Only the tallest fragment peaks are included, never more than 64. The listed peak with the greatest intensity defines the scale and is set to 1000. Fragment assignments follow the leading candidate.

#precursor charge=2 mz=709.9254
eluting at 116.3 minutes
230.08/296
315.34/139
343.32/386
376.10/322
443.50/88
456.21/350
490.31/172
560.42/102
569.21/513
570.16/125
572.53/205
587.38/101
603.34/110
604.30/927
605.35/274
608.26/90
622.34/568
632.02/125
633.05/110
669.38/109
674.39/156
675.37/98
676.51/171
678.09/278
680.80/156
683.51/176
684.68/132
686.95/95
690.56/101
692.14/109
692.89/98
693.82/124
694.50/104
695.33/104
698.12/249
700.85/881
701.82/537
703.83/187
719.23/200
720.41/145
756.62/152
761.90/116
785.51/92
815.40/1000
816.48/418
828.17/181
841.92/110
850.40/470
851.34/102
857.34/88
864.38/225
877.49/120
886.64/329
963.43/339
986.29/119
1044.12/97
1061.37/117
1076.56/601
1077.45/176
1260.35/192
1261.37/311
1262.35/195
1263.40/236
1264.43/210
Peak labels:
315.34: a1
343.32: b1
376.10: y1
456.21: b2
490.31: y2
569.21: b3
570.16: b3 isotope
604.30: y3
605.35: y3 isotope
700.85: precursor-H2O 2+
719.23: y4
815.40: b5
816.48: b5 isotope
850.40: y5
851.34: y5 isotope
963.43: y6
1076.56: y7
1077.45: y7 isotope
Proposed peptides:
  (+229.16)-ILLMDNNK(+229.16) 0.99
Chemical formula: C57[13C]8H113N13[15N]2O17S | Precursor mass error: -0.4 ppm | Backbone bonds with an ion: 7 of 7 | Measured neutral mass: 1417.836 Da

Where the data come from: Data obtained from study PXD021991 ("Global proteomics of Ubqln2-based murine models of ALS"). The study covers Homo sapiens and Mus musculus. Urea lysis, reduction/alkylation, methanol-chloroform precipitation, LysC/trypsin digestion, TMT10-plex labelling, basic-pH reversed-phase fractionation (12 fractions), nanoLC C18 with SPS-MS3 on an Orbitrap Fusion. Sample conditions: material: hippocampus; tmt channels: Ubqln2 knockout and wild type littermates mixed; method: TMT10-plex SPS-MS3, Orbitrap Fusion; fraction: 8. Digestion enzyme: trypsin. The peptide ions were fragmented by CID. Expect fragment mass errors of up to 0.5 m/z.